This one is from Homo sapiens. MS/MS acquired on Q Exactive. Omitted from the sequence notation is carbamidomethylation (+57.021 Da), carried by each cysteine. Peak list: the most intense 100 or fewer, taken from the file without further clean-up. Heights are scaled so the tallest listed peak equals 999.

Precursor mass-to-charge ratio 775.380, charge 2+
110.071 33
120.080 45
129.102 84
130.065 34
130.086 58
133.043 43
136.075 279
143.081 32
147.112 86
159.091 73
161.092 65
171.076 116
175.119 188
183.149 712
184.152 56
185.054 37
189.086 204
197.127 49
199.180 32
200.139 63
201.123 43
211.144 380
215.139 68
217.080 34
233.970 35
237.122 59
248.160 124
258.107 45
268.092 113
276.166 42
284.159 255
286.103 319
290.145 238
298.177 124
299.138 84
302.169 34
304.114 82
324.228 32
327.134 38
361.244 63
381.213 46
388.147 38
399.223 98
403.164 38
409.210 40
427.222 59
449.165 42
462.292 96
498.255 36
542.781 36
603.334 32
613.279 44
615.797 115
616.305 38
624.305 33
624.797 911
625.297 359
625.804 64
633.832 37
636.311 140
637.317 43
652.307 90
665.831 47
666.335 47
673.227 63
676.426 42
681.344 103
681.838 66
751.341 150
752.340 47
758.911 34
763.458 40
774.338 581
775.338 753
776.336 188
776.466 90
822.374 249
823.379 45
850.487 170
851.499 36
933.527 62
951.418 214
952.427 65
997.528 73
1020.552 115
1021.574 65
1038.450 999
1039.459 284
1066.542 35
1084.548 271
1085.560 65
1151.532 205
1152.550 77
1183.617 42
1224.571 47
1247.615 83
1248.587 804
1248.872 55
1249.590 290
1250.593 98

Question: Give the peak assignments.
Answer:
133.04 C(cam) immonium
161.09 a2
171.08 b2-H2O
175.12 y1
183.15 int. LP-CO
184.15 int. LP-CO+i
189.09 b2
197.13 int. LT-H2O
201.12 int. SL
211.14 int. LP
215.14 int. LT
217.08 int. SE
276.17 y2
284.16 b3-H2O
298.18 int. SLP
302.17 b3
324.23 int. LPI
381.21 b4-H2O
399.22 b4
427.22 int. PISE
498.26 int. PISEA
613.28 int. PISEAD
615.80 y11-H2O^2
616.31 y11-H2O^2+i
624.80 y11^2
625.30 y11^2+i
625.80 y11^2+2i
636.31 y5
637.32 y5+i
681.34 y12^2
681.84 y12^2+i
751.34 y6
752.34 y6+i
822.37 y7
823.38 y7+i
951.42 y8
952.43 y8+i
1038.45 y9
1039.46 y9+i
1151.53 y10
1152.55 y10+i
1248.59 y11
1249.59 y11+i
1250.59 y11+2i

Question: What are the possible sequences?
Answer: TSLPISEADSCLTR - 0.99